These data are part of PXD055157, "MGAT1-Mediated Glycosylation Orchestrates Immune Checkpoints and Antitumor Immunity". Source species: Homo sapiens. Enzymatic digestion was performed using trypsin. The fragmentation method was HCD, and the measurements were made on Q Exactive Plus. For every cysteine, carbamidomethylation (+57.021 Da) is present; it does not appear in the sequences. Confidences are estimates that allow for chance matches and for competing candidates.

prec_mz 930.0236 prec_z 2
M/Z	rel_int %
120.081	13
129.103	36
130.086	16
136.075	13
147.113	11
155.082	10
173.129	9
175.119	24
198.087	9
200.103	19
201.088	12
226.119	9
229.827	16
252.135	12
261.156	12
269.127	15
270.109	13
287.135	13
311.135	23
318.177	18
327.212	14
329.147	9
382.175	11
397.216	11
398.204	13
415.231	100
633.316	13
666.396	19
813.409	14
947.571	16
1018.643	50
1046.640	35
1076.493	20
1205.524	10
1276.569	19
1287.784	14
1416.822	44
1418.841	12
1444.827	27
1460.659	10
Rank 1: GLRPLELPAVPATEPGNK
Certainty: strong
PTMs: none; Elemental formula: C83H139N23O25; Cleavages seen: 8 of 17; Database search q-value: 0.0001; Protein: Spindlin interactor and repressor of chromatin-binding protein (SPINDOC, Q9BUA3); Residues: 195-212; Protein's organism: Homo sapiens; Order not shown by the fragments: G1-R3, P4-E6, L7-A9, P11-E14
Matched peaks: 129.103 (y1-H2O+), 130.086 (y1-NH3+), 147.113 (y1+), 261.156 (y2+), 269.127 (internal PGN), 318.177 (y3+), 327.212 (b3+), 398.204 (y4-NH3+), 415.231 (y4+), 666.396 (b6+), 813.409 (y8+), 947.571 (b9+), 1018.643 (a10+), 1046.640 (b10+), 1416.822 (a14+), 1444.827 (b14+)
Further peaks fit a co-eluting peptide: EAQAALAEAQEDLESER (2+, m/z 930.44): 175.119 (y1+), 201.088 (b2+), 329.147 (b3+), 1076.493 (y9+), 1205.524 (y10+), 1276.569 (y11+)